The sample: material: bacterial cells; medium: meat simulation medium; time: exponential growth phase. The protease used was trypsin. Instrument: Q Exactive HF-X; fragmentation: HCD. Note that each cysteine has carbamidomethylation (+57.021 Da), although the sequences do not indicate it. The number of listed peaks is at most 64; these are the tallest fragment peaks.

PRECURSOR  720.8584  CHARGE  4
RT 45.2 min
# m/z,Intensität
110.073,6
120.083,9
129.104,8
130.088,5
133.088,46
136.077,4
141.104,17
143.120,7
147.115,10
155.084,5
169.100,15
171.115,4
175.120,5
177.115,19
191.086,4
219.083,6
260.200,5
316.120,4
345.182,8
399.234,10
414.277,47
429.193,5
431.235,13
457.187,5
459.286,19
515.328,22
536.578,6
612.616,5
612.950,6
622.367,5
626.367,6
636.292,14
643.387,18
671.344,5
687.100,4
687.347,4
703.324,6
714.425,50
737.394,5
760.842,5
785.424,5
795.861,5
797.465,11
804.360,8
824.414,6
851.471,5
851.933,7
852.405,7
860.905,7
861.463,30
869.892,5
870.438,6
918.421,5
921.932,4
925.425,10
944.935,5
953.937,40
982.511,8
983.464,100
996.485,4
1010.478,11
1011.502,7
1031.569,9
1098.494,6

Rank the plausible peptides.
APFGGGVHTPEM[Oxidation]HADSLEGLM[Oxidation]AQTPGLK - 0.99

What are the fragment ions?
y7: 714.425
y4: 414.277
b19(2+): 953.937
y8: 861.463
y5: 515.328
y6: 643.387
a2: 141.104
b2: 169.100
b19(3+): 636.292
y8(2+): 431.235
y8-CH4SO: 797.465
b20(2+): 1010.478
y1: 147.115
y8-CH4SO(2+): 399.234
b18(2+): 925.425
imm. F: 120.083
y10: 1031.569
b16(2+): 804.360
y1-H2O: 129.104
internal-GL-CO: 143.120
b17(2+): 860.905
imm. H: 110.073
b16(3+): 536.578
b9: 824.414
b14(2+): 703.324
internal-M[Oxidation]A: 219.083
b19-H2O(2+): 944.935
y1-NH3: 130.088
y2: 260.200
b15(2+): 760.842
internal-PG: 155.084
internal-GL: 171.115
internal-M[Oxidation]A-CO: 191.086

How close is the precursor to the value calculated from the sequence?
Error +16.1 ppm vs. calculated m/z 720.8468.

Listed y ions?
y1, y2, y4, y5, y6, y7, y8 and y10.